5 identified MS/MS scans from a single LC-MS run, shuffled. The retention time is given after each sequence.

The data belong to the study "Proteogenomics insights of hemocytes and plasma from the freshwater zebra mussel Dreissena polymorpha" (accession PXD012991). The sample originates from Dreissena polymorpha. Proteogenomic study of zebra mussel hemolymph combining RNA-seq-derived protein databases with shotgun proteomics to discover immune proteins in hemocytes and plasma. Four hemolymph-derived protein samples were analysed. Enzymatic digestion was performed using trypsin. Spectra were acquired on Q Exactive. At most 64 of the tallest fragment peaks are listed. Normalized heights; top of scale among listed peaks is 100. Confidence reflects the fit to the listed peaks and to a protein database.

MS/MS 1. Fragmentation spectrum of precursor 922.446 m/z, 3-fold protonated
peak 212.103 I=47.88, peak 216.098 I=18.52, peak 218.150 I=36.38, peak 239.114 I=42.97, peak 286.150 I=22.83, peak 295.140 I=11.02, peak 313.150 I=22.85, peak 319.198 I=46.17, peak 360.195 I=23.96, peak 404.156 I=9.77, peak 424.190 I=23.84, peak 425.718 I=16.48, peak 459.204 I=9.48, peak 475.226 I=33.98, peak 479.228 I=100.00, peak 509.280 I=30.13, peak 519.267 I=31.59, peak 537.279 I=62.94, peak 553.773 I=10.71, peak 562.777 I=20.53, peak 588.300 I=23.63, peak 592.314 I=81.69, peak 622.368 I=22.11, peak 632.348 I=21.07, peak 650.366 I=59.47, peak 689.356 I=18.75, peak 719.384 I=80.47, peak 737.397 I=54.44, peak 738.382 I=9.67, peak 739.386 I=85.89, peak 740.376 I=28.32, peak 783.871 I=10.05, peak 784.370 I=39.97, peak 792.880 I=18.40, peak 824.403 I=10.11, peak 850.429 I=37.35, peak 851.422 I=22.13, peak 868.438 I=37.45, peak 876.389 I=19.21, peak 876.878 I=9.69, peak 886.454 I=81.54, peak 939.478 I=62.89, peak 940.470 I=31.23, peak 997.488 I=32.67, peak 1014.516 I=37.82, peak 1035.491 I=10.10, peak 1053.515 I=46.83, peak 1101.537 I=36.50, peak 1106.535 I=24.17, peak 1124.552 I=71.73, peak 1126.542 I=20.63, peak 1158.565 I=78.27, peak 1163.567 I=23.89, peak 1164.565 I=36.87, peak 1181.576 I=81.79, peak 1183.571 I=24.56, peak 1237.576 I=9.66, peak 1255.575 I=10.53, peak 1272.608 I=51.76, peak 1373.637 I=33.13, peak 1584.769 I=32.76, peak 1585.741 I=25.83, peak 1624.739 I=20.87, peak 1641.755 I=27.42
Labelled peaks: y2 +AK 218.15, y3 +T 319.20, y4 +C(+57.02) 479.23, y5 +L 592.31, y6 +F 739.39, y7 +F 886.45, y8 +Q 1014.52, y9 +S 1101.54, y10 +G 1158.57, y11 +N 1272.61, y12 +T 1373.64, y14 +PN 1584.77, y14^2 792.88, y15 +G 1641.76, b2 +HT 239.11, b5 +GAG 424.19, b6 +I 537.28, b7 +L 650.37, b8 +S 737.40, b9 +M 868.44, b10 +A 939.48, b11 +N 1053.52, b12 +A 1124.55, b12^2 562.78, b13 +G 1181.58, y8-NH3 997.49, y11-NH3 1255.58, y14-H2O^2 783.87, y14-NH3^2 784.37, y15-NH3 1624.74, b6-H2O 519.27, b7-H2O 632.35, b8-H2O 719.38, b8-H2O^2 360.20, b9-H2O 850.43, b9-H2O^2 425.72, b11-H2O 1035.49, b12-H2O 1106.54, b12-H2O^2 553.77, b13-H2O 1163.57, b13-NH3 1164.57, a6 509.28, a7 622.37, internal-PN 212.10, internal-NT 216.10, internal-PNT-H2O 295.14, internal-PNT 313.15
Sequence: HTGAGILSMANAGPNTNGSQFFLC(+57.02)TAK (confidence 99%)
Elution time: 71.2 minutes

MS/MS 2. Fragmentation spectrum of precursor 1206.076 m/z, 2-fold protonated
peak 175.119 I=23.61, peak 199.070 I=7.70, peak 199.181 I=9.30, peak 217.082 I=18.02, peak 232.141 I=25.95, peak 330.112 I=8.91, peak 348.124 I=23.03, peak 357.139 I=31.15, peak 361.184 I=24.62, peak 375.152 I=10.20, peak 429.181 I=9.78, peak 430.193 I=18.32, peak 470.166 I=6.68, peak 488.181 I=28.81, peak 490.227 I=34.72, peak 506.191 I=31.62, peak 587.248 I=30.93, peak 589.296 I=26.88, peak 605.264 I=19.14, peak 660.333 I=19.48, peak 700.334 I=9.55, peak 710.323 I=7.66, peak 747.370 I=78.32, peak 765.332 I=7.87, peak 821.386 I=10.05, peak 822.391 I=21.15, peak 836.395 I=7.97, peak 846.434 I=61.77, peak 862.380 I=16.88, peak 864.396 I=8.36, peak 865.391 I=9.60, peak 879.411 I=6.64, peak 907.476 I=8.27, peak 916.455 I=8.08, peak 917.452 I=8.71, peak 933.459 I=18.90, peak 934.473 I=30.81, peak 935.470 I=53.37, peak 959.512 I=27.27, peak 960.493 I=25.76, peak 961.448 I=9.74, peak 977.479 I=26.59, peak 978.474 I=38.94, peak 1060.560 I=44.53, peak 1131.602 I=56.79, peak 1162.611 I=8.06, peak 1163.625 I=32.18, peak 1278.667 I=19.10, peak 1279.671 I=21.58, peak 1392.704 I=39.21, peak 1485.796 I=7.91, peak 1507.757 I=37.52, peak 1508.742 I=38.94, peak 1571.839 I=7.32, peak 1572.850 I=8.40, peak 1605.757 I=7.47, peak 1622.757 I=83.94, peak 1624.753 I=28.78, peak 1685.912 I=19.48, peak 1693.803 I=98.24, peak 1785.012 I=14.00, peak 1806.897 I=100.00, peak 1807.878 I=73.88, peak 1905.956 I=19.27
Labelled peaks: y1 +R 175.12, y2 +G 232.14, y3 +E 361.18, y4 +E 490.23, y5 +V 589.30, y6 +A 660.33, y7 +S 747.37, y8 +V 846.43, y9 +I 959.51, y10 +T 1060.56, y11 +A 1131.60, y12 +F 1278.67, y13 +N 1392.70, y14 +D 1507.76, y15 +D 1622.76, y16 +A 1693.80, y17 +L 1806.90, y18 +V 1905.96, b4 375.15, b5 +M 506.19, b6 +V 605.26, y15-NH3 1605.76, b4-H2O 357.14, b5-H2O 488.18, b6-H2O 587.25, b7-H2O 700.33, internal-SE-H2O 199.07, internal-SE 217.08, internal-SEM-H2O 330.11, internal-SEM 348.12, y12 isotope 1279.67
Sequence: SASEMVLADDNFATIVSAVEEGR (confidence 99%)
Elution time: 86.4 minutes

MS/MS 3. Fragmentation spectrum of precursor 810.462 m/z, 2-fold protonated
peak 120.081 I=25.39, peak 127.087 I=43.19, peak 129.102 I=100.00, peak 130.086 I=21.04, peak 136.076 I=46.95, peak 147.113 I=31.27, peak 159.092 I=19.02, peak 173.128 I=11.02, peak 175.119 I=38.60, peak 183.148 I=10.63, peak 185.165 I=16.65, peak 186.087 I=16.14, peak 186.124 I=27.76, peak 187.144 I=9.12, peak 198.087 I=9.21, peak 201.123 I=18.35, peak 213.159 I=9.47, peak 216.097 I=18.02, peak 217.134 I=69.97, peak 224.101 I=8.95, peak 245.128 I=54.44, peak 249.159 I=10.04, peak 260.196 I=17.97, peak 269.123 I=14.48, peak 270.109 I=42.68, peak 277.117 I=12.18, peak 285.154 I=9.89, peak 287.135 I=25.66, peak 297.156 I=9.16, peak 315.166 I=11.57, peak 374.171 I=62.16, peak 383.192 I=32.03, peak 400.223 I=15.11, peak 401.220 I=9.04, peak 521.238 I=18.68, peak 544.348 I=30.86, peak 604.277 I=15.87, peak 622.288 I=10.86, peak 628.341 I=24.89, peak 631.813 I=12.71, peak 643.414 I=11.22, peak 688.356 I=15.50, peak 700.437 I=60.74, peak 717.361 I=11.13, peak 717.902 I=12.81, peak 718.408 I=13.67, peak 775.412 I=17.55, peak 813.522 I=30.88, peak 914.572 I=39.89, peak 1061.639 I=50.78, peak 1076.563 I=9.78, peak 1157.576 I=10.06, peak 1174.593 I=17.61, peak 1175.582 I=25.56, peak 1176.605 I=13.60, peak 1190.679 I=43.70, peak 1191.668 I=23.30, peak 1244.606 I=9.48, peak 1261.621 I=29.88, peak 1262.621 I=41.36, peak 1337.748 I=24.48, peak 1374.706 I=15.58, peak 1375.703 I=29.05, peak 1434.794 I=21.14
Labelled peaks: y1 +K 147.11, y2 +I 260.20, y5 +GQV 544.35, y6 +V 643.41, y7 +G 700.44, y8 +I 813.52, y9 +T 914.57, y10 +F 1061.64, y11 +E 1190.68, y12 +F 1337.75, y13 +P 1434.79, y13^2 717.90, b2 +GK 186.12, b10 1076.56, y1-H2O 129.10, y1-NH3 130.09, b6-H2O 688.36, internal-VGQ 285.15, internal-PFE 374.17, internal-PFEF 521.24, internal-PFEFT 622.29, F immonium 120.08, y13^2 isotope 718.41
Sequence: GKPFEFTIGVGQVIK (confidence 99%)
Elution time: 68.5 minutes

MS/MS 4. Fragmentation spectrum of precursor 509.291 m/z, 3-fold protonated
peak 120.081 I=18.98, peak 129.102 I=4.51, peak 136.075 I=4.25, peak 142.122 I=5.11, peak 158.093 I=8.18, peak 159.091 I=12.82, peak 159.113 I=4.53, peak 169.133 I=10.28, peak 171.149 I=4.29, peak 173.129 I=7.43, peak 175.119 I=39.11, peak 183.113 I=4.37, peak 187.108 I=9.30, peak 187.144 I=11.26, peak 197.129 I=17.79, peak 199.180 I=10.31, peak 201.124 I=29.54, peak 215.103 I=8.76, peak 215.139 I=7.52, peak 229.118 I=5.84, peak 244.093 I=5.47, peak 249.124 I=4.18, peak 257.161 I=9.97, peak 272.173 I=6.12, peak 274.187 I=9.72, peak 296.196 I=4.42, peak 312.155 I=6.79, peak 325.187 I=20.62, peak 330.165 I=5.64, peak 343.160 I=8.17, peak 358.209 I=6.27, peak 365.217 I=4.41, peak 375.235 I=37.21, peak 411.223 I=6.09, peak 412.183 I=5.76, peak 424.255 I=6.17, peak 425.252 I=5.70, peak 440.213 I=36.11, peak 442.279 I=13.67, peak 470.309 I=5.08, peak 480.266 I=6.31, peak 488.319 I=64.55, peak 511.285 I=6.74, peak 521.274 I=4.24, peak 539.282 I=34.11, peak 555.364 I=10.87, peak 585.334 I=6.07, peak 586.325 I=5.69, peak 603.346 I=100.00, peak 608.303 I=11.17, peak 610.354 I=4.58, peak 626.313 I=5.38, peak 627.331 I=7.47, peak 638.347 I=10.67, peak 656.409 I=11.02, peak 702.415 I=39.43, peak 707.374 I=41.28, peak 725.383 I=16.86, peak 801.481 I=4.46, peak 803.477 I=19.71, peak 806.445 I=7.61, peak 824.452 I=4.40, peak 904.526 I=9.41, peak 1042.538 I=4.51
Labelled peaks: y1 +R 175.12, y2 +V 274.19, y3 +T 375.24, y4 +L 488.32, y5 +D 603.35, y6 +V 702.42, y7 +V 801.48, b2 +VP 197.13, b3 +V 296.20, b4 +Q 424.26, b5 +D 539.28, b6 +V 638.35, b7 +S 725.38, b8 +V 824.45, y1-NH3 158.09, y2-NH3 257.16, y3-NH3 358.21, y4-H2O 470.31, y5-H2O 585.33, y5-NH3 586.33, b5-H2O 521.27, b7-H2O 707.37, b8-H2O 806.45, a2 169.13, a5 511.29, a6 610.35, internal-VS-CO 159.11, internal-TV-CO 173.13, internal-TV-H2O 183.11, internal-VS 187.11, internal-LT-CO 187.14, internal-TV 201.12, internal-DV 215.10, internal-LT 215.14, internal-DL 229.12, internal-QD 244.09, internal-DLT-H2O 312.16, internal-PVQ 325.19, internal-DLT 330.17, internal-VQD 343.16, internal-PVQD 440.21, internal-PVQDVS 626.31
Sequence: VPVQDVSVVDLTVR (confidence 98%)
Elution time: 68.8 minutes

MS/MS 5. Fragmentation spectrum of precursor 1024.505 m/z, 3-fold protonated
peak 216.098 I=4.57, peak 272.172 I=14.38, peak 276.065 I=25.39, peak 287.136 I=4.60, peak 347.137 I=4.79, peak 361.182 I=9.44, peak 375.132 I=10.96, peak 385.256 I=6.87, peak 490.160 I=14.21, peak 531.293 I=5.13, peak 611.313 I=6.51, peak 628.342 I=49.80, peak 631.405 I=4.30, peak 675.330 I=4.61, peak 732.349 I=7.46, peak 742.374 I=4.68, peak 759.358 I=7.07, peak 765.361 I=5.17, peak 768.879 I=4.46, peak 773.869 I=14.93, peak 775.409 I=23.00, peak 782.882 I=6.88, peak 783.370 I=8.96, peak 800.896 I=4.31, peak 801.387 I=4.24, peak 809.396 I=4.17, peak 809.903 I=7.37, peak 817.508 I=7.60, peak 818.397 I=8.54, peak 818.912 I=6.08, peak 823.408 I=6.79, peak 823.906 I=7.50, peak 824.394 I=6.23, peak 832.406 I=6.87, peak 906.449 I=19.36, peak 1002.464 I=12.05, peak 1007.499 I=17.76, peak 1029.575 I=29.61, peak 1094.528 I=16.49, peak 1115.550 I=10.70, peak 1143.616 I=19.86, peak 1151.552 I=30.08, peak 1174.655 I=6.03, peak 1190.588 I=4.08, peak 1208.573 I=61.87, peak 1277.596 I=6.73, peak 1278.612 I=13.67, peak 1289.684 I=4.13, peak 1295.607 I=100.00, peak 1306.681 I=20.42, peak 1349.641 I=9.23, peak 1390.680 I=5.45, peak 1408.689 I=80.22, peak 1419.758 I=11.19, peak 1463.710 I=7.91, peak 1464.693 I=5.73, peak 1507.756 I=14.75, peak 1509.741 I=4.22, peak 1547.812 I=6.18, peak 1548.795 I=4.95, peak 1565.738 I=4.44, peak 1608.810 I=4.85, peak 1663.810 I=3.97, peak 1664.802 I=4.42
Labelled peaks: y3 +ADR 361.18, y5 +GI 531.29, y6 +P 628.34, y7 +F 775.41, y8 +M 906.45, y9 +T 1007.50, y10 +S 1094.53, y11 +G 1151.55, y12 +G 1208.57, y13 +S 1295.61, y14 +L 1408.69, y15 +V 1507.76, y16 +T 1608.81, b2 +C(+57.02)D 276.07, b3 +V 375.13, b4 +D 490.16, b8 1002.46, b9 +L 1115.55, b10 +Y 1278.61, b11 +A 1349.64, b11^2 675.33, b12^2 +N 732.35, b13^2 +T 782.88, b14 +V 1663.81, b14^2 832.41, y6-NH3 611.31, y13-H2O 1277.60, y14-H2O 1390.68, b13-H2O^2 773.87, b14-H2O^2 823.41, a3 347.14, internal-NT 216.10, internal-ANT 287.14, b14-H2O^2 isotope 823.91, b14 isotope 1664.80
Sequence: C(+57.02)DVDIRKDLYANTVLSGGSTMFPGIADR (confidence 99%)
Elution time: 76.2 minutes